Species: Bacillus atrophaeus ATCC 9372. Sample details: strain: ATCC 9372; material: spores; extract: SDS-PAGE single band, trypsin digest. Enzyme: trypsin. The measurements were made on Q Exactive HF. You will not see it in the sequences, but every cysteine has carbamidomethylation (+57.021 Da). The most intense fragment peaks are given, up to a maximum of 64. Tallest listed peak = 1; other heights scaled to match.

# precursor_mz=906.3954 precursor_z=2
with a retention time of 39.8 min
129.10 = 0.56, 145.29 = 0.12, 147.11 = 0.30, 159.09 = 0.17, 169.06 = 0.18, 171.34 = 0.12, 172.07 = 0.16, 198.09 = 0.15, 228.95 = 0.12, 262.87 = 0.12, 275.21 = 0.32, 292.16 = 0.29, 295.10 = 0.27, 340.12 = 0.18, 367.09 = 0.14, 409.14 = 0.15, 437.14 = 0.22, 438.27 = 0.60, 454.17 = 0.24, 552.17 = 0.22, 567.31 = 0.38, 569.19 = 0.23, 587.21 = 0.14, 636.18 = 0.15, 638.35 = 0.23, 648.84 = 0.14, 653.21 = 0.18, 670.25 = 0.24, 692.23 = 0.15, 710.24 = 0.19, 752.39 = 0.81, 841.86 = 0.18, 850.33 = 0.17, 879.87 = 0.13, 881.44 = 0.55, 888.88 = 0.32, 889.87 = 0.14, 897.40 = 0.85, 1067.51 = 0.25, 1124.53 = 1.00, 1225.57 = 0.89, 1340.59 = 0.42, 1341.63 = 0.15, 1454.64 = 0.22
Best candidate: EGGNNDTGWENAEYKK [very strong, 99%]
Modified residues: none | Monoisotopic mass: 1810.7758 Da | Precursor error: +0.2 ppm | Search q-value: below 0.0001 | Organism: Bacillus atrophaeus
Peaks accounted for: y1-18 129.10 | y1 147.11 | immonium W 159.09 | b2-18 169.06 | internal GN 172.07 | y2 275.21 | internal YK 292.16 | b4-18 340.12 | y3 438.27 | b5-18 454.17 | y4 567.31 | b6-18 569.19 | b6 587.21 | y5 638.35 | b7-18 670.25 | y6 752.39 | y15^2 841.86 | y7 881.44 | parent-18^2 897.40 | y8 1067.51 | y9 1124.53 | y10 1225.57 | y11 1340.59 | y12 1454.64